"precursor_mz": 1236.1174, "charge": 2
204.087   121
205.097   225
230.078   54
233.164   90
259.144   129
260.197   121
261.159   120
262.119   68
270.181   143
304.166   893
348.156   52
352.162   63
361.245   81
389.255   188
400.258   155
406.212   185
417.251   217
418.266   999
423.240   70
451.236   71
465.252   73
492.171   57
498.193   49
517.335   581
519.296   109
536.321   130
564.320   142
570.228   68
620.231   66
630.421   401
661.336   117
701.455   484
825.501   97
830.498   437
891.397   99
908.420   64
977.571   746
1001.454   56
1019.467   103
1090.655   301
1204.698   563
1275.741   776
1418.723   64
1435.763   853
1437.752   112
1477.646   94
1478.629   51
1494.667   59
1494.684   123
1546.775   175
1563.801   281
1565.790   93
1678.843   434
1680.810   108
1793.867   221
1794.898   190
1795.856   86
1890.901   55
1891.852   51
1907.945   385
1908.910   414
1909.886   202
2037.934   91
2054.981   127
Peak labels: 260.197 y2, 361.245 y3, 418.266 y4, 517.335 y5, 630.421 y6, 701.455 y7, 830.498 y8, 977.571 y9, 1090.655 y10, 1204.698 y11, 1275.741 y12, 1435.763 y13, 1563.801 y14, 1678.843 y15, 1793.867 y16, 1907.945 y17, 2054.981 y18, 205.097 b2, 304.166 b3, 417.251 b4, 564.320 b5, 908.420 b8, 1494.667 b13, 400.258 y4-18, 1418.723 y13-17, 1546.775 y14-17, 1890.901 y17-17, 2037.934 y18-17, 661.336 b6-17, 891.397 b8-17, 1477.646 b13-17, 389.255 a4, 536.321 a5, 230.078 ND internal, 233.164 LF-28 internal, 261.159 LF internal, 262.119 FN internal, 270.181 GVL internal, 348.156 FEA internal, 492.171 FNDD internal
Putative peptide: FGVLFNDDQC(cam)ANLFEALVGTLK
Reliability: 99%
Modifications: carbamidomethylation on C10 | Mass error: +0.0 ppm | Cleavages seen: 19 of 21 | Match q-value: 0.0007 | Source protein: Costars family protein ABRACL (abracl, Q6TGV7) | Residues: 30-51 | Organism: Danio rerio | Measured neutral mass: 2470.220 Da | Residues whose order the peaks leave open: F1-G2, L21-K22

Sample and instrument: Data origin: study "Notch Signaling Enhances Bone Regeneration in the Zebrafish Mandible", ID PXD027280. The specimen is from Danio rerio. The study asks how Notch signaling affects bone regeneration after mandibular injury in zebrafish, using pharmacological Notch inhibition and conditional transgenic Notch stimulation. Proteomics of the regenerating mandible tissue was used to examine how Notch shapes the metabolic landscape of the callus. Recorded for this sample: material: regenerating mandible tissue. The sample was digested using trypsin. What were the spectra measured on? Q Exactive HF. Charge deconvolution was applied to those fragments whose charge was readable.